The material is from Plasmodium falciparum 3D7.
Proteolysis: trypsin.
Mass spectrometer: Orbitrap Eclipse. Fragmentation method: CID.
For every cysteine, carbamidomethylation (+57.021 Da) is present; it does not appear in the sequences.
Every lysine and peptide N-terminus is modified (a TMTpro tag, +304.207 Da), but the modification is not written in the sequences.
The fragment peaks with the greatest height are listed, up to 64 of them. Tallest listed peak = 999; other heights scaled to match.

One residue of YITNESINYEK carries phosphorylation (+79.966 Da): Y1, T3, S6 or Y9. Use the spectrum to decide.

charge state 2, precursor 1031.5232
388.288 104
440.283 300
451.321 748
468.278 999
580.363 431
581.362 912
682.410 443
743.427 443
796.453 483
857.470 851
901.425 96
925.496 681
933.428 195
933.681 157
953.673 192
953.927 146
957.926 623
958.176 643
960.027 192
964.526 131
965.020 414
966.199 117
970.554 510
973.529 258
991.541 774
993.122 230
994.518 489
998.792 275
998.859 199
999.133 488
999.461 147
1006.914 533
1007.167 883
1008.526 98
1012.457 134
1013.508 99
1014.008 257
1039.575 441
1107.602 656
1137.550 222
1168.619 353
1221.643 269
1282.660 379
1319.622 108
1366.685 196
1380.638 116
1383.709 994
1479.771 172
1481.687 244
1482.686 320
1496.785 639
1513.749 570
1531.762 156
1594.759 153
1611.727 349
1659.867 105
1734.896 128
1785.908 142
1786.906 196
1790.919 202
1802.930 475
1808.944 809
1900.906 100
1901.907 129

S6 accounts for b3 at 682.410, b4 at 796.453 and b5 at 925.496, which T3 cannot do. ion(s): y3 at 743.427, y4 at 857.470 and y5 at 970.554 | fits: S6 | does not fit: Y9. Placement on S6 fits b1 at 468.278, b2 at 581.362 and b5 at 925.496; placement on Y1 does not. Position of the modification: S6. Written out: YITNES(+79.97)INYEK.

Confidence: confident, 99%
Fragment ions:
y1	451.321
y2	580.363
y3	743.427
y4	857.470
y5	970.554
y6	1137.550
y8	1380.638
y9	1481.687
y10	1594.759
b1	468.278
b2	581.362
b3	682.410
b4	796.453
b5	925.496
b8	1319.622
b9	1482.686
b10	1611.727
y6-H3PO4	1039.575
y7-H3PO4	1168.619
y8-H3PO4	1282.660
y9-H3PO4	1383.709
y10-H3PO4	1496.785
b6-H3PO4	994.518
b7-H3PO4	1107.602
b8-H3PO4	1221.643
b10-H3PO4	1513.749
a1	440.283